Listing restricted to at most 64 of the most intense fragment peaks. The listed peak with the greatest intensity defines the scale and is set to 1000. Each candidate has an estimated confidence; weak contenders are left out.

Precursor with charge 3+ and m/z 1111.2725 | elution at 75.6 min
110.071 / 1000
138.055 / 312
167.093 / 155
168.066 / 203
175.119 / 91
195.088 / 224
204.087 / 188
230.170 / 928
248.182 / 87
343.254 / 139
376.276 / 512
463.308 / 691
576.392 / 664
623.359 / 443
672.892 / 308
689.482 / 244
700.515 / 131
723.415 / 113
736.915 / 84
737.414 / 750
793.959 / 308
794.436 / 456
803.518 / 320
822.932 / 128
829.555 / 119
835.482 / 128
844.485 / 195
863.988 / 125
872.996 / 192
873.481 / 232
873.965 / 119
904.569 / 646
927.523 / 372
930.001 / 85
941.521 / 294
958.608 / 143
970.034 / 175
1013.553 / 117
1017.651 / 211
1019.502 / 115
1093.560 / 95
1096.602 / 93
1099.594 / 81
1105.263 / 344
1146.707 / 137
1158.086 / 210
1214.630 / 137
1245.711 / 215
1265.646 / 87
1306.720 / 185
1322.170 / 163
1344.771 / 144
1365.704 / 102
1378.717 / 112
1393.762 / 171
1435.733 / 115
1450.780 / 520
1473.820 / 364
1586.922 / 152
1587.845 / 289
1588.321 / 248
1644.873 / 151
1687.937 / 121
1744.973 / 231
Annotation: 376.276 y1; 463.308 y2; 576.392 y3; 689.482 y4; 803.518 y5; 904.569 y6; 1017.651 y7; 1146.707 y8; 1306.720 y9; 1393.762 y10; 1450.780 y11; 1587.845 y12; 1644.873 y13; 822.932 y13++; 930.001 y15++; 343.254 b1; 700.515 b2; 829.555 b3; 958.608 b4; 1245.711 b7; 623.359 b7++; 1344.771 b8; 672.892 b8++; 1473.820 b9; 737.414 b9++; 1586.922 b10; 793.959 b10++; 1687.937 b11; 844.485 b11++; 1744.973 b12; 872.996 b12++; 941.521 b13++; 970.034 b14++; 1013.553 b15++; 1093.560 b16++; 1158.086 b17++; 1214.630 b18++; 1322.170 b20++; 1378.717 b21++; 835.482 b11-H2O++; 863.988 b12-H2O++; 1105.263 parent-H2O+++; 167.093 int GH-CO; 195.088 int GH; 110.071 imm H; 230.170 whole tag
Suggested sequence: [+229.1629]-IK[+229.1629]EEGTEVELTGHGSC[+57.0215]EITNILSK[+229.1629] (prob. 0.99)
Elemental formula: C135[13C]12H246N33[15N]3O48S
Calculated mass: 3330.7950 Da
Mass error: +0.2 ppm
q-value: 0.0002

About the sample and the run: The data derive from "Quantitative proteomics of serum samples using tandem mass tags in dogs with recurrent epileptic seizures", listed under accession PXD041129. The sample was obtained from Canis lupus. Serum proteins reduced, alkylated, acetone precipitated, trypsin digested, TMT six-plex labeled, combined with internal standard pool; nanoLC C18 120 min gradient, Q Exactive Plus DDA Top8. Sample conditions: material: serum. The protein sample was treated with trypsin for digestion.